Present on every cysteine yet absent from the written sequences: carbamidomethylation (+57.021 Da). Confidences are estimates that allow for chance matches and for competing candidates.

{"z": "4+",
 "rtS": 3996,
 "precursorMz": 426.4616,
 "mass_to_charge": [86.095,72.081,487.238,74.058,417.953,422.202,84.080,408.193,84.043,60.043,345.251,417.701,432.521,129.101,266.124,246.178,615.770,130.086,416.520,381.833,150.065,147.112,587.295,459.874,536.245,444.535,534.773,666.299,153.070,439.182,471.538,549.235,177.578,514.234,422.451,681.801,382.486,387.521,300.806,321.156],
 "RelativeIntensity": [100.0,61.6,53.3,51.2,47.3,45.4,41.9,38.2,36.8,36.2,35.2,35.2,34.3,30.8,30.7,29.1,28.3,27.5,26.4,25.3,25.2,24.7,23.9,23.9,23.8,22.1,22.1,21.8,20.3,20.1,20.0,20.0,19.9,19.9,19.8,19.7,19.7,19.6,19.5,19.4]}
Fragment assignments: 147.112 y(1) +K, 246.178 y(2) +V, 345.251 y(3) +V, 487.238 y(8)++, 587.295 y(10)++ +SL, 266.124 b(3) +GHA, 615.770 b(11)++, 129.101 y(1)-H2O, 130.086 y(1)-NH3, 534.773 y(9)-H2O++, 422.202 precursor-NH3++++, 60.043 immonium S, 72.081 immonium V, 84.043 immonium Q-NH3, 84.080 immonium K-NH3, 86.095 immonium L/I, 422.451 precursor-NH3++++ isotope
Interpretation: GHAYTSLFIDSQVVK with a potassium ion in place of a proton (+37.956 Da) (unlocalised) (prob. 90%)
Protein: Nitrous-oxide reductase (nosZ, I3R9L6)

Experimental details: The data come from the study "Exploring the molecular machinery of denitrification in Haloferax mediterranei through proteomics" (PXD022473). Species: Haloferax mediterranei ATCC 33500. Experimental condition: strain: R-4 (ATCC 33500); material: membrane fraction (detergent micelles); genotype: wild type; treatment: anaerobic with 50 mM nitrate (denitrifying); time: 6 days anaerobic incubation; medium: 20% salt water with 0.5% yeast extract; extract: Triton X-100 solubilised membrane proteins; method: reversed-phase peptide LC, positive ESI QTOF, Auto MS/MS. Digestion protease: trypsin. Fragmentation was carried out by CID.